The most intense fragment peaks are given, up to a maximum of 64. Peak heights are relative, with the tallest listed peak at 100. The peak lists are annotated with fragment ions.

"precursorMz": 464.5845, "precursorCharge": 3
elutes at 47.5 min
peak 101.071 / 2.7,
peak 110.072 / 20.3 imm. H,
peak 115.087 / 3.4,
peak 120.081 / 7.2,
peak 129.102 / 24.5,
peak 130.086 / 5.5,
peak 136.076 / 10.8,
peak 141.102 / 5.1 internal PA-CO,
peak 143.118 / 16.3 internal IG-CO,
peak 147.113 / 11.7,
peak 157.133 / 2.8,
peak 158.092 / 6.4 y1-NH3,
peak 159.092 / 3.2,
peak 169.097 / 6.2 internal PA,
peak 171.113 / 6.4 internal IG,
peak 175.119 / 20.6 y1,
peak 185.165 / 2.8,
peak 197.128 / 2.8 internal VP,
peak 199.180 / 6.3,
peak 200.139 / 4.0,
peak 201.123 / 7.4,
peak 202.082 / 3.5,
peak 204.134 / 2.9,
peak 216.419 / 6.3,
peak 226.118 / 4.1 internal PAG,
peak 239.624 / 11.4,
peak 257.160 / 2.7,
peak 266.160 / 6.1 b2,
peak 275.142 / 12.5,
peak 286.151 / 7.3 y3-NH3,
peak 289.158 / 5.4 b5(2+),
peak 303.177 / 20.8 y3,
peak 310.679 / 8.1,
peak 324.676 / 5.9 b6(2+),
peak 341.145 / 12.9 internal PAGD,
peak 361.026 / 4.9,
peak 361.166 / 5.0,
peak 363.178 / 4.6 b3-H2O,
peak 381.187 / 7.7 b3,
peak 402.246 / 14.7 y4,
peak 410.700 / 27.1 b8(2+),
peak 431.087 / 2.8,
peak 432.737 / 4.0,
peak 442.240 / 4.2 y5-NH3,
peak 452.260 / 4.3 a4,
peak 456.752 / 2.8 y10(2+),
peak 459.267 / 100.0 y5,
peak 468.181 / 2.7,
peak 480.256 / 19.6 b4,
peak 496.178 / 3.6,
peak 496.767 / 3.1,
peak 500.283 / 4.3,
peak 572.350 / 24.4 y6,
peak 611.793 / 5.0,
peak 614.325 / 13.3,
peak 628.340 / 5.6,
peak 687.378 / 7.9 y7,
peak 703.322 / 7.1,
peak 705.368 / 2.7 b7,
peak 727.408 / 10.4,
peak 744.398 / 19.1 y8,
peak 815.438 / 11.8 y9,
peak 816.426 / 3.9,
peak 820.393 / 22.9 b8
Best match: HKDVPAGDIGVGAR
Reliability: high, 99%
Other possibilities: none close
Modified residues: none
Molecular formula: C59H98N20O19
Theoretical neutral mass: 1390.7317 Da
Precursor mass error: -0.0 ppm
Intensity explained: 66%
Cleavages seen: 11 of 13
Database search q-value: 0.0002
Residues whose order the peaks leave open: H1-K2, G12-A13

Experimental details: Metaproteogenomic study of filamentous chemosynthetic microbial biofilms at a shallow-water CO2/H2S gas vent, comparing a young biofilm (grown 4 days on glass slides) with an established filament community on rocks. One sample of each stage was analysed by label-free metaproteomics, with metagenomes used for protein identification. Experimental condition: organism: microbial mat metagenome (Epsilon- and Gammaproteobacteria); material: filamentous microbial biofilm; setting: shallow-water marine gas vent, about 3 m depth; extract: total protein, Laemmli buffer and urea, in-gel trypsin digest; method: label-free nanoLC-MS/MS, C18, Q Exactive HF, data-dependent acquisition. Peptides were generated by digestion with trypsin.